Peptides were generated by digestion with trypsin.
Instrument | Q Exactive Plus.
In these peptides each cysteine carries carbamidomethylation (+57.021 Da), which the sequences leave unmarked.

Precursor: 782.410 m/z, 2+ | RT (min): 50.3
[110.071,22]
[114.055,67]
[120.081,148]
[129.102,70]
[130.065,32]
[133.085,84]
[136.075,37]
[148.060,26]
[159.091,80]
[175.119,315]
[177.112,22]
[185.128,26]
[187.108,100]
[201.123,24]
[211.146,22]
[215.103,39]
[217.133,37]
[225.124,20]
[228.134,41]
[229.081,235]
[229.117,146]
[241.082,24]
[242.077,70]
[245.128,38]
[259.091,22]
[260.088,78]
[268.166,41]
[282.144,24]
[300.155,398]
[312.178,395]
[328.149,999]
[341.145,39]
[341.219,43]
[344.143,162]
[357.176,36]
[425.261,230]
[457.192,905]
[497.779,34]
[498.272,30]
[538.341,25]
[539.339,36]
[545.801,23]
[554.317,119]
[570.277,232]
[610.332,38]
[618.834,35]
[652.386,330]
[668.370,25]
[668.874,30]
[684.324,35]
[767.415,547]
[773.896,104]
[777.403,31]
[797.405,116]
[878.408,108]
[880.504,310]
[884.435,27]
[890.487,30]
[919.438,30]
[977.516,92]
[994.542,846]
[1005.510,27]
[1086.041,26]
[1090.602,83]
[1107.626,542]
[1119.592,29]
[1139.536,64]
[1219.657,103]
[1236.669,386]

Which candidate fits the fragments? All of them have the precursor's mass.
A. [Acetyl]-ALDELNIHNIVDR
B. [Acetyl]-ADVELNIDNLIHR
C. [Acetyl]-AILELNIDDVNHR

Answer: B, [Acetyl]-ADVELNIDNLIHR. A count of matched b and y ions gives 2 for A, 21 for B and 3 for C.

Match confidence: very strong, 99%
Marked peaks: y1 at 175.119, y2 at 312.178, y3 at 425.261, y4 at 538.341, y5 at 652.386, y6 at 767.415, y7 at 880.504, y8 at 994.542, y8++ at 497.779, y9 at 1107.626, y9++ at 554.317, y10 at 1236.669, y10++ at 618.834, y11++ at 668.370, b1 at 114.055, b2 at 229.081, b3 at 328.149, b4 at 457.192, b5 at 570.277, b6 at 684.324, b7 at 797.405, y8-NH3 at 977.516, y9-NH3 at 1090.602, y9-NH3++ at 545.801, a3 at 300.155, parent-NH3++ at 773.896, DV-CO internal at 187.108, VE-CO internal at 201.123, DV internal at 215.103, LN internal at 228.134, VE internal at 229.117, LNI internal at 341.219, DVE internal at 344.143, ELN internal at 357.176, Imm-H at 110.071, y11++ iso1 at 668.874